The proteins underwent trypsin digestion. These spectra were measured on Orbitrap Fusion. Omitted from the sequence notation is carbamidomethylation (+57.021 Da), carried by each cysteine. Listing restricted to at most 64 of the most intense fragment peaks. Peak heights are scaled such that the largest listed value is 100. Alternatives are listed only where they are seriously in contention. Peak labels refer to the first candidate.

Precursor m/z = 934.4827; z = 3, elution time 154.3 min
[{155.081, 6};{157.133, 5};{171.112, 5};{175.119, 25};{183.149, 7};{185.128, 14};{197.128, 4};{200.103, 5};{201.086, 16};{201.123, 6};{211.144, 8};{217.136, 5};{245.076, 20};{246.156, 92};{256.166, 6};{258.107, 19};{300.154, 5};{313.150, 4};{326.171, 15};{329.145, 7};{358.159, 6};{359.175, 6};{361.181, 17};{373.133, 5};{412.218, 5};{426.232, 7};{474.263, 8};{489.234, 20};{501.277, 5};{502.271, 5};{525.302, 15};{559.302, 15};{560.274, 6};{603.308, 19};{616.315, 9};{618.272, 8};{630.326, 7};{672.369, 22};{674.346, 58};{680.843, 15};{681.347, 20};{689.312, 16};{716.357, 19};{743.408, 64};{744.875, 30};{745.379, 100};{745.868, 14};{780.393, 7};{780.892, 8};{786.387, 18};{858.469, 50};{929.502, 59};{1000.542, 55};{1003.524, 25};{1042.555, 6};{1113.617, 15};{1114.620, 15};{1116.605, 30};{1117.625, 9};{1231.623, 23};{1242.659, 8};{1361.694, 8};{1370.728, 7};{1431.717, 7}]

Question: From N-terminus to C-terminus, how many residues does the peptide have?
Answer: 27 residues.

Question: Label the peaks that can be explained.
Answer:
157.13	int(LA-CO)
175.12	y1
183.15	a2
185.13	int(LA)
200.10	int(AGA)
201.09	int(EA)
211.14	b2
245.08	int(DE)
246.16	y2
256.17	int(LAA)
258.11	int(EAG)
300.15	int(LDA)
313.15	int(PSQ)
329.15	int(EAGA)
358.16	int(LDE)
361.18	y3
373.13	int(DEAG)
412.22	int(PSQV)
426.23	b4
474.26	y4
489.23	int(PYLD)
525.30	b5
603.31	y5
618.27	int(PYLDE)
630.33	int(PSQVFA)
672.37	b6
674.35	y6
689.31	int(PYLDEA)
743.41	b7
745.38	y7
858.47	y8
929.50	y9
1000.54	y10
1003.52	b9
1113.62	y11
1114.62	y11 M+1
1116.61	b10
1231.62	b11
1242.66	y12
1370.73	y14
1431.72	b13

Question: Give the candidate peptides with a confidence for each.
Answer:
1) LPSQVFAPYLDEAGAELAAIAAELDAR	98%

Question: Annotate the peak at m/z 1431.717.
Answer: m/z 1431.717 is assigned as b13, that is, the first 13 residues (LPSQVFAPYLDEA), charge 1+.